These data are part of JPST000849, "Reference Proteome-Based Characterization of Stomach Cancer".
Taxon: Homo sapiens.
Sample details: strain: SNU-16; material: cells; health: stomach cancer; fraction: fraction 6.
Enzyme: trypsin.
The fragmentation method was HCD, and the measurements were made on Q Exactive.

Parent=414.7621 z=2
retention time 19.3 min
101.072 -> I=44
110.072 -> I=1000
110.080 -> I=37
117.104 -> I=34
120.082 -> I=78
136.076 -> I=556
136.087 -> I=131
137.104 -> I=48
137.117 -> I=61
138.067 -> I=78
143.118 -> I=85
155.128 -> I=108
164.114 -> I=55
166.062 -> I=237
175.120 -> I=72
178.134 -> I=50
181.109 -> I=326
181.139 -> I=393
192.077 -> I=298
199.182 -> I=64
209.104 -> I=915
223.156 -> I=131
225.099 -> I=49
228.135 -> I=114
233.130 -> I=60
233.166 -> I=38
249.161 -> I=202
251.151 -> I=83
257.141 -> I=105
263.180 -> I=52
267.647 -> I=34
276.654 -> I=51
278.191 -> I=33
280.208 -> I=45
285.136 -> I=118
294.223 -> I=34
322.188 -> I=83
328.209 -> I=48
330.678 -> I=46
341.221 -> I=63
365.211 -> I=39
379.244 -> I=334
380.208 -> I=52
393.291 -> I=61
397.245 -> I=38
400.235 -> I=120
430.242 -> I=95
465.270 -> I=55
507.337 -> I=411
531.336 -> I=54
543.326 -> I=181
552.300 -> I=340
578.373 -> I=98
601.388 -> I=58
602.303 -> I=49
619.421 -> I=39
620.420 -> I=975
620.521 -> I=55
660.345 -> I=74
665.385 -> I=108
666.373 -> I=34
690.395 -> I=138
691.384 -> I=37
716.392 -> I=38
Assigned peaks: y1 = 181.139 | y2 = 280.208 | y3 = 393.291 | y4 = 507.337 | y5 = 620.420 | y6 2+ = 379.244 | b2 = 209.104 | b3 = 322.188 | y1-NH3 = 164.114 | y2-NH3 = 263.180 | a2 = 181.109 | int HI-CO = 223.156 | int IN = 228.135 | int HI = 251.151 | int INL = 341.221 | Imm-H = 110.072
Match: AHINLVR(+6)
Probability correct: 99%
Not ruled out: none
Formula: C30[13C]6H63N13O9; Protein's organism: Homo sapiens; Neutral mass: 827.510 Da